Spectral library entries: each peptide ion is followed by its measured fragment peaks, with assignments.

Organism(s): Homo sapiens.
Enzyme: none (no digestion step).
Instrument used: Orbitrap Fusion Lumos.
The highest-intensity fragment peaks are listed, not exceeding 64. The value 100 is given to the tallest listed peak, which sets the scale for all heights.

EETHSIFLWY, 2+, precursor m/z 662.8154
- 110.0712 | 7 "Imm-H"
- 120.0806 | 13 "Imm-F"
- 129.1021 | 31
- 132.0808 | 4
- 136.0756 | 42 "Imm-Y"
- 144.0804 | 8
- 159.0914 | 93 "Imm-W"
- 165.0546 | 13
- 182.0808 | 34 "y1"
- 187.0863 | 13
- 195.0873 | 6
- 225.0984 | 4 "internal HS"
- 259.1223 | 11
- 300.1710 | 5 "internal LW"
- 323.1451 | 4
- 351.1327 | 56
- 368.1588 | 24 "y2"
- 451.2047 | 7
- 488.3066 | 5
- 497.1996 | 5 "b4"
- 564.2896 | 6
- 566.2208 | 7 "b5-H2O"
- 584.2308 | 12 "b5"
- 607.6365 | 4
- 629.5284 | 5
- 650.2592 | 4
- 655.3508 | 4
- 673.2761 | 4
- 679.3040 | 27 "b6-H2O"
- 697.3133 | 21 "b6"
- 726.5060 | 4
- 750.5341 | 4
- 757.9427 | 4
- 798.3836 | 6
- 810.4110 | 6 "y6-H2O"
- 826.3753 | 20 "b7-H2O"
- 844.3805 | 72 "b7"
- 869.7618 | 4
- 871.7739 | 5
- 872.9527 | 4
- 878.7689 | 5
- 895.4492 | 6
- 897.4384 | 4
- 901.6421 | 4
- 903.2493 | 4
- 905.6587 | 4
- 911.4578 | 6
- 919.5418 | 4
- 929.4742 | 22 "a8"
- 939.4534 | 37 "b8-H2O"
- 953.6655 | 6
- 953.8600 | 4
- 957.4647 | 100 "b8"
- 965.6765 | 5
- 968.9313 | 4
- 992.4855 | 5
- 993.8883 | 4
- 1000.4924 | 4
- 1014.4980 | 6
- 1030.4637 | 6
- 1099.5675 | 6
- 1143.5532 | 11 "b9"
- 1316.3981 | 4
- 1445.7213 | 11
Estimated confidence: 99%

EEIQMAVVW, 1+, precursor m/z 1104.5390
- 138.0548 | 15
- 171.1122 | 16
- 201.0862 | 20
- 203.0846 | 29
- 215.1385 | 16
- 225.1231 | 15
- 229.1175 | 18
- 241.0818 | 21
- 242.1494 | 85
- 259.0916 | 100 "b2"
- 260.1055 | 36
- 302.1526 | 33 "internal MAV"
- 304.1645 | 17 "y2"
- 314.1158 | 22
- 326.1706 | 18
- 330.1285 | 33
- 331.1420 | 63 "internal QMA"
- 354.1645 | 48
- 358.1602 | 44
- 371.1912 | 45 "internal EIQ"
- 372.1757 | 46 "b3"
- 373.1888 | 17 "internal IQM"
- 385.1888 | 24
- 410.1923 | 24
- 413.1847 | 40
- 415.1631 | 16
- 427.1445 | 36
- 429.1957 | 28
- 430.2116 | 17 "internal QMAV"
- 443.1596 | 17
- 461.1694 | 34
- 476.0821 | 16
- 482.2221 | 67 "b4-H2O"
- 493.8751 | 15
- 500.2337 | 36 "b4"
- 514.5057 | 15
- 521.8666 | 16
- 526.2501 | 24
- 532.3279 | 16
- 541.2411 | 19
- 542.2269 | 27
- 555.1820 | 16
- 557.7715 | 16
- 559.1037 | 15
- 572.2023 | 21
- 573.2705 | 16
- 589.2280 | 35
- 613.2632 | 25 "b5-H2O"
- 631.2739 | 59 "b5"
- 633.6075 | 15
- 665.6854 | 16
- 674.3245 | 18
- 688.2958 | 18
- 697.7505 | 20
- 702.3113 | 43 "b6"
- 709.8242 | 16
- 711.8269 | 16
- 717.6502 | 20
- 725.1986 | 16
- 743.9886 | 18
- 801.3807 | 19 "b7"
- 834.7375 | 20
- 906.9349 | 19
- 998.6990 | 21
Estimated confidence: 99%

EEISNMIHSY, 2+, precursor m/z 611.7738
- 110.0714 | 3 "Imm-H"
- 136.0758 | 2 "Imm-Y"
- 173.1284 | 3 "internal IS-CO"
- 182.0810 | 3 "y1"
- 195.0762 | 5
- 201.1232 | 5 "internal IS"
- 202.0820 | 3 "internal SN"
- 213.0869 | 7
- 215.1388 | 2
- 225.0980 | 4 "internal HS"
- 231.0972 | 22 "a2"
- 241.0815 | 18 "b2-H2O"
- 251.1498 | 6 "internal IH"
- 259.0920 | 36 "b2"
- 269.1128 | 5 "y2"
- 308.1599 | 2
- 315.1656 | 2 "internal ISN"
- 326.1704 | 10
- 333.1221 | 4 "internal SNM"
- 338.1818 | 2 "internal IHS"
- 354.1653 | 12 "b3-H2O"
- 372.1760 | 3 "b3"
- 382.1901 | 4 "internal MIH"
- 388.1609 | 8 "y3-H2O"
- 406.1715 | 45 "y3"
- 423.1866 | 3
- 441.1971 | 7 "b4-H2O"
- 446.2057 | 4 "internal ISNM"
- 469.2213 | 2 "internal MIHS"
- 496.2328 | 4 "internal NMIH"
- 501.2452 | 4 "y4-H2O"
- 519.2557 | 16 "y4"
- 537.2297 | 3
- 538.2140 | 2
- 555.2362 | 1 "b5-H2O"
- 555.2715 | 3
- 566.2382 | 2
- 583.2652 | 17
- 632.2858 | 2 "y5-H2O"
- 650.2963 | 21 "y5"
- 668.3523 | 2
- 670.2975 | 10
- 686.2809 | 8 "b6-H2O"
- 696.3492 | 6
- 711.1320 | 2
- 746.3281 | 2 "y6-H2O"
- 747.3129 | 5 "y6-NH3"
- 764.3389 | 29 "y6"
- 783.3817 | 4
- 816.3344 | 5
- 833.3604 | 9 "y7-H2O"
- 834.3478 | 16 "y7-NH3"
- 844.3306 | 2
- 851.3708 | 100 "y7"
- 862.3400 | 6
- 929.4350 | 2
- 946.4435 | 6 "y8-H2O"
- 961.4085 | 2
- 964.4545 | 47 "y8"
- 1006.4230 | 1
- 1057.4775 | 2
- 1093.5006 | 2 "y9"
- 1169.4930 | 3
- 1187.5042 | 5
Estimated confidence: 99%

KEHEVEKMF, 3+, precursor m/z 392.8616
- 120.0808 | 100 "Imm-F"
- 129.1022 | 93
- 161.0022 | 9
- 166.0862 | 65 "y1"
- 183.1126 | 11
- 201.1232 | 6
- 221.0054 | 99
- 221.1030 | 8
- 240.1338 | 55 "b2-H2O"
- 249.0979 | 19 "internal EH-H2O"
- 258.1442 | 15 "b2"
- 267.1083 | 30 "internal EH"
- 295.1032 | 9
- 297.1262 | 16 "y2"
- 314.9917 | 74
- 350.1815 | 31
- 366.1779 | 7 "internal HEV"
- 371.1740 | 11 "internal EKM-H2O"
- 377.1929 | 8 "b3-H2O"
- 378.1402 | 9 "internal EHE-H2O"
- 378.1768 | 42 "b3-NH3"
- 389.1846 | 20 "internal EKM"
- 395.2023 | 29 "b3"
- 396.1507 | 16 "internal EHE"
- 424.1453 | 23
- 425.2207 | 16 "y3"
- 477.2086 | 8
- 479.2232 | 17
- 488.2539 | 12 "internal VEKM"
- 495.2192 | 15 "internal EHEV"
- 506.7412 | 7
- 507.2178 | 55 "b4-NH3"
- 536.2532 | 9 "y4-H2O"
- 554.2635 | 23 "y4"
- 560.2826 | 7
- 578.2950 | 28
- 595.3207 | 10 "a5"
- 599.2851 | 14
- 606.2933 | 23 "b5-NH3"
- 617.2958 | 9
- 623.3148 | 13 "b5"
- 624.2606 | 9
- 653.3346 | 8 "y5"
- 734.3469 | 8 "b6-H2O"
- 735.3305 | 29 "b6-NH3"
- 752.3569 | 25 "b6"
- 754.3566 | 8
- 845.4091 | 9
- 847.3775 | 13
- 863.4223 | 14 "b7-NH3"
- 865.3862 | 22
- 880.4550 | 13 "b7"
- 883.3977 | 10
- 900.4539 | 6
- 918.4651 | 26
- 935.4893 | 10
- 966.4677 | 16
- 976.4529 | 13
- 994.4659 | 21 "b8-NH3"
- 1030.4587 | 14 "y8-H2O"
- 1047.4863 | 20
- 1113.5378 | 11
- 1141.5308 | 13
- 1159.5420 | 42
Estimated confidence: 99%

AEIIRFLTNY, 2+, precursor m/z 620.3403
- 120.0805 | 7 "Imm-F"
- 136.0756 | 61 "Imm-Y"
- 165.0544 | 6
- 166.0860 | 5
- 173.0919 | 31 "a2"
- 173.1066 | 15
- 182.0808 | 29 "y1"
- 188.0704 | 5
- 189.0867 | 5
- 201.0866 | 53 "b2"
- 205.0969 | 7
- 216.0971 | 19 "internal TN"
- 217.0819 | 9
- 218.0998 | 6
- 262.0704 | 12
- 279.0963 | 18 "y2-NH3"
- 287.1533 | 6
- 296.1231 | 20 "y2"
- 311.1526 | 6
- 314.1699 | 20 "b3"
- 334.1387 | 5
- 380.1451 | 7 "y3-NH3"
- 397.1710 | 14 "y3"
- 408.2598 | 7
- 433.1858 | 29
- 470.1092 | 5
- 471.6835 | 5
- 549.2224 | 9
- 555.2565 | 5
- 560.3238 | 5
- 573.7292 | 5
- 583.1959 | 7
- 583.3536 | 23 "b5"
- 714.2328 | 6
- 726.4658 | 6
- 730.4269 | 14 "b6"
- 746.4224 | 5
- 753.4158 | 5
- 796.4008 | 6 "y6-NH3"
- 813.4231 | 36 "y6"
- 815.5081 | 25 "a7"
- 842.2941 | 12
- 843.2971 | 19
- 843.5059 | 82 "b7"
- 844.2884 | 7
- 858.5189 | 8
- 859.5046 | 18
- 898.3914 | 9
- 900.5320 | 14
- 909.4839 | 10 "y7-NH3"
- 914.3627 | 41
- 916.5644 | 9 "a8"
- 926.5079 | 72 "y7"
- 941.3610 | 10
- 942.3657 | 38
- 944.5541 | 76 "b8"
- 1022.5657 | 17 "y8-NH3"
- 1039.5906 | 87 "y8"
- 1041.5652 | 6 "b9-NH3"
- 1058.5947 | 55 "b9"
- 1059.5850 | 100
- 1114.4598 | 37
- 1149.6770 | 5
- 1158.4520 | 14
Estimated confidence: 99%